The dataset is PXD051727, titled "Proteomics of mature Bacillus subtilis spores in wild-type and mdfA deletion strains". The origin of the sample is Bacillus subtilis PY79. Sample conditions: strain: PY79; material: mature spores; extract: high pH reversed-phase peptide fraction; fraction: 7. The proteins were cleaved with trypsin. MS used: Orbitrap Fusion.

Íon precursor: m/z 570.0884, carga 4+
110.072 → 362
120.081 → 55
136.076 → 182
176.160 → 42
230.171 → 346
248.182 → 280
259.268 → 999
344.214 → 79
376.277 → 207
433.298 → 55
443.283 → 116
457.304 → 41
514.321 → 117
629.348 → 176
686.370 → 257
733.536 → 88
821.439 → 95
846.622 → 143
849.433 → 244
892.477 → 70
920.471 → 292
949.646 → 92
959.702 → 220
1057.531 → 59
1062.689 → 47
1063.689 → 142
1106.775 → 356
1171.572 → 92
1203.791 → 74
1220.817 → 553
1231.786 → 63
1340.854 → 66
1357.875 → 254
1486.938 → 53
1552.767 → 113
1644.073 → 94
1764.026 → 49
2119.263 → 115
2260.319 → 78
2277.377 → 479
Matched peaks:
- 376.277: y1
- 733.536: y2
- 846.622: y3
- 959.702: y4
- 1106.775: y5
- 1220.817: y6
- 1357.875: y7
- 1764.026: y11
- 344.214: b1
- 443.283: b2
- 514.321: b3
- 629.348: b4
- 686.370: b5
- 849.433: b6
- 920.471: b7
- 1057.531: b8
- 1171.572: b9
- 1203.791: y6-NH3
- 1340.854: y7-NH3
- 821.439: a6
- 892.477: a7
- 110.072: H immonium
- 120.081: F immonium
- 136.076: Y immonium
- 230.171: intact tag
Putative peptide: [TMT6plex]-NVADGYAHNFLIK[TMT6plex]K[TMT6plex]
Certainty: secure, 99%
Mods: a TMT 6/10/11-plex tag on the N-terminus, a TMT 6/10/11-plex tag on K13 and a TMT 6/10/11-plex tag on K14; Chemical formula: C97[13C]12H172N23[15N]3O26; Precursor mass error: -0.2 ppm; Matched intensity: 63%; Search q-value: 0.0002; Taxon: Bacillus subtilis